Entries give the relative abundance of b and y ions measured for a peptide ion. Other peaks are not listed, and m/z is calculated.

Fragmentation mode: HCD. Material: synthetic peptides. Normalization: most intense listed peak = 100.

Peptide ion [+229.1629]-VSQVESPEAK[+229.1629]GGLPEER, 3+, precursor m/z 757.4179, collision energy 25
175.119   24 "y1"
304.162   69 "y2"
329.239   20 "b1"
416.271   3 "b2"
530.257   10 "y4"
544.329   5 "b3"
557.825   2 "y8++"
593.343   31 "y9++"
643.398   5 "b4"
700.362   2 "y6"
706.391   16 "y11++"
749.907   35 "y12++"
772.440   19 "b5"
785.946   5 "b11++"
814.456   12 "b12++"
859.472   10 "b6"
863.962   6 "y14++"
870.998   33 "b13++"
927.992   3 "y15++"
971.508   36 "y16++"
984.046   100 "b15++"
1048.567   36 "b16++"
1085.568   12 "b8"
1185.679   2 "y9"

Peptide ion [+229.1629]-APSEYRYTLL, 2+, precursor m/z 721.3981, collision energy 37
132.102   3 "y1"
245.186   10 "y2"
301.207   100 "b1"
346.234   1 "y3"
398.260   3 "b2"
467.253   24 "b6++"
485.292   10 "b3"
548.785   3 "b7++"
599.309   10 "b8++"
614.335   60 "b4"
655.851   9 "b9++"
777.398   13 "b5"
828.461   32 "y6"
957.504   3 "y7"
1044.536   4 "y8"
1141.589   56 "y9"

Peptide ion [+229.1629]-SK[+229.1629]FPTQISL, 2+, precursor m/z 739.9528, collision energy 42
132.102   10 "y1"
219.134   22 "y2"
317.202   14 "b1"
459.794   8 "b4++"
510.318   79 "b5++"
574.347   100 "b6++"
630.889   9 "b7++"
658.377   2 "y6"
674.460   15 "b2"
821.529   14 "b3"
1019.629   7 "b5"
1147.688   5 "b6"

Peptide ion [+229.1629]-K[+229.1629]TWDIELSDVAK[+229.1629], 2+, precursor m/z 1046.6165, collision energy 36
376.276   96 "y1"
447.313   44 "y2"
546.381   70 "y3"
587.428   53 "b1"
661.408   9 "y4"
688.476   17 "b2"
748.440   24 "y5"
773.930   30 "b9++"
858.982   10 "b11++"
861.524   19 "y6"
874.555   8 "b3"
989.582   100 "b4"
990.567   46 "y7"
1102.666   11 "b5"
1103.651   47 "y8"
1218.678   13 "y9"
1231.709   31 "b6"
1344.793   13 "b7"
1404.757   8 "y10"
1505.805   17 "y11"
1546.852   45 "b9"
1645.920   9 "b10"
1716.957   11 "b11"

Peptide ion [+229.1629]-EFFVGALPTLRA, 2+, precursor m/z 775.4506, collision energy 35
246.156   7 "y2"
359.213   100 "b1"
460.288   3 "y4"
506.281   54 "b2"
557.341   28 "y5"
653.350   62 "b3"
670.425   11 "y6"
730.927   13 "b11++"
741.462   8 "y7"
752.418   34 "b4"
798.483   51 "y8"
809.440   39 "b5"
880.477   78 "b6"
897.552   28 "y9"
993.561   53 "b7"
1044.620   32 "y10"
1191.661   36 "b9"

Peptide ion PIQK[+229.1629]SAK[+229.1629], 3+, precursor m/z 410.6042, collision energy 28
211.144   10 "b2"
339.203   5 "b3"
348.734   15 "b4++"
376.276   14 "y1"
392.250   4 "b5++"
446.305   28 "y4++"
447.313   10 "y2"
510.334   100 "y5++"
534.345   17 "y3"
566.876   27 "y6++"

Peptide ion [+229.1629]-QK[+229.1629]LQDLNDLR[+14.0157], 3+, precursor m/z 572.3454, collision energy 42
189.135   35 "y1"
302.219   100 "y2"
358.247   13 "b2++"
414.789   8 "b3++"
417.246   2 "y3"
478.818   8 "b4++"
531.289   2 "y4"
536.332   44 "b5++"
592.874   6 "b6++"
644.373   14 "y5"
649.895   7 "b7++"
679.404   2 "y9++"
707.409   28 "b8++"
759.400   4 "y6"
763.951   2 "b9++"
887.458   3 "y7"
1000.542   4 "y8"

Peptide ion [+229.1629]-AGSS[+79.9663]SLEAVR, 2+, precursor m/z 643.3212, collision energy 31
175.119   100 "y1"
274.187   9 "y2"
301.207   25 "b1"
345.224   59 "y3"
358.229   13 "b2"
445.261   8 "b3"
474.267   12 "y4"
587.351   8 "y5"
612.259   2 "b4"
674.383   25 "y6"
699.291   3 "b5"
941.418   6 "b7"
1111.523   2 "b9"

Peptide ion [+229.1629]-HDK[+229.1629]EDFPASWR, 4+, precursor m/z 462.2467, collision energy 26
175.119   3 "y1"
241.632   2 "b2++"
280.509   3 "b3+++"
308.664   42 "y5++"
323.524   6 "b4+++"
361.198   3 "y2"
361.866   84 "b5+++"
367.229   1 "b1"
382.198   2 "y6++"
410.889   17 "b6+++"
420.261   5 "b3++"
443.240   8 "b7+++"
448.230   24 "y3"
482.256   2 "b2"
484.782   4 "b4++"
519.267   31 "y4"
542.295   100 "b5++"
615.830   67 "b6++"
616.320   95 "y5"
699.875   1 "b8++"
763.389   3 "y6"

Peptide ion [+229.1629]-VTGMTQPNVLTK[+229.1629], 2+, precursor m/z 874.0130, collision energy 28
329.239   54 "b1"
376.276   36 "y1"
430.286   20 "b2"
450.789   2 "y6++"
477.323   36 "y2"
487.308   12 "b3"
590.407   29 "y3"
618.348   30 "b4"
689.476   7 "y4"
709.897   3 "y11++"
719.396   20 "b5"
803.519   4 "y5"
847.455   79 "b6"
900.572   100 "y6"
944.507   1 "b7"
1028.630   8 "y7"
1058.550   6 "b8"
1129.678   16 "y8"
1157.619   12 "b9"
1260.718   3 "y9"
1270.703   8 "b10"
1317.740   9 "y10"
1371.750   5 "b11"
1418.787   17 "y11"

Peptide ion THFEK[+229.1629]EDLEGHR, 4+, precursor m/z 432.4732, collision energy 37
156.593   13 "y2++"
175.119   92 "y1"
185.103   7 "y3++"
239.114   100 "b2"
312.178   12 "y2"
369.199   86 "y3"
386.182   15 "b3"
436.745   24 "b5++"
498.242   48 "y4"
501.266   8 "b6++"
515.225   6 "b4"
558.780   22 "b7++"
606.830   9 "y8++"
611.326   19 "y5"
671.352   7 "y9++"
726.353   10 "y6"

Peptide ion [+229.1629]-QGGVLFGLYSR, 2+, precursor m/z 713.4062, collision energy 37
175.119   71 "y1"
262.151   17 "y2"
358.229   69 "b1"
415.250   19 "b2"
425.214   10 "y3"
472.272   30 "b3"
538.298   5 "y4"
571.340   76 "b4"
595.320   18 "y5"
684.424   83 "b5"
742.388   21 "y6"
831.493   34 "b6"
855.472   23 "y7"
888.514   100 "b7"
954.541   9 "y8"
1001.598   50 "b8"
1011.562   14 "y9"
1068.584   87 "y10"
1164.661   12 "b9"

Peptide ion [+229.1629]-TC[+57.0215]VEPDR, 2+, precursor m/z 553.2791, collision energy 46
175.119   100 "y1"
290.146   5 "y2"
331.218   19 "b1"
387.199   43 "y3"
491.249   48 "b2"
590.317   20 "b3"
719.360   16 "b4"
775.340   7 "y6"
931.439   5 "b6"